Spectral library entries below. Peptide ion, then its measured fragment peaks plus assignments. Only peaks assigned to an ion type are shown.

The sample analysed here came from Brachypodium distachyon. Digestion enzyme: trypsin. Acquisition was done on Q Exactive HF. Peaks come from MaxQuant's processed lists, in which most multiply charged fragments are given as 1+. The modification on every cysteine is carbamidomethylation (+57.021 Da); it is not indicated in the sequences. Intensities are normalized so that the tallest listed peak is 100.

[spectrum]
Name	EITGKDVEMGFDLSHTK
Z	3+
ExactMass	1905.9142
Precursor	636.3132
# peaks
110.072 ... 9 Imm-H
120.081 ... 41 Imm-F
129.102 ... 32 y1-H2O
130.086 ... 6 y1-NH3
147.113 ... 13 y1
215.139 ... 100 a2
243.134 ... 60 b2
385.214 ... 9 y3
472.247 ... 10 y4
585.334 ... 11 y5
630.310 ... 9 p-H2O+++
700.360 ... 29 y6
725.375 ... 9 b7-H2O
847.426 ... 11 y7
854.417 ... 9 b8-H2O
904.460 ... 30 y8
1035.491 ... 8 y9
Chance of being right: 99%

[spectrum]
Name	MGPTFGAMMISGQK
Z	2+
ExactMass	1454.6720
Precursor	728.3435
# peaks
120.081 ... 19 Imm-F
127.087 ... 6 GP-CO internal
129.102 ... 18 y1-H2O
130.086 ... 6 y1-NH3
147.113 ... 14 y1
155.081 ... 9 GP internal
161.075 ... 3 a2
171.113 ... 28 PT-CO internal
181.097 ... 18 PT-H2O internal
189.069 ... 6 b2
199.108 ... 24 PT internal
201.122 ... 3 IS internal
238.118 ... 25 GPT-H2O internal
256.129 ... 19 GPT internal
258.144 ... 3 y2-NH3
260.107 ... 4 GAM internal
275.172 ... 4 y2
276.134 ... 3 FGA internal
286.122 ... 8 b3
328.167 ... 7 PTF-H2O internal
332.193 ... 15 y3
346.175 ... 2 PTF internal
359.173 ... 4 a4
369.158 ... 15 b4-H2O
387.169 ... 5 b4
391.149 ... 5 GAMM internal
419.225 ... 44 y4
516.225 ... 10 b5-H2O
532.312 ... 18 y5
663.350 ... 20 y6
794.388 ... 26 y7
865.426 ... 23 y8
922.447 ... 100 y9
1069.518 ... 54 y10
1170.559 ... 24 y11
1267.613 ... 16 y12
1324.640 ... 2 y13
Chance of being right: 99%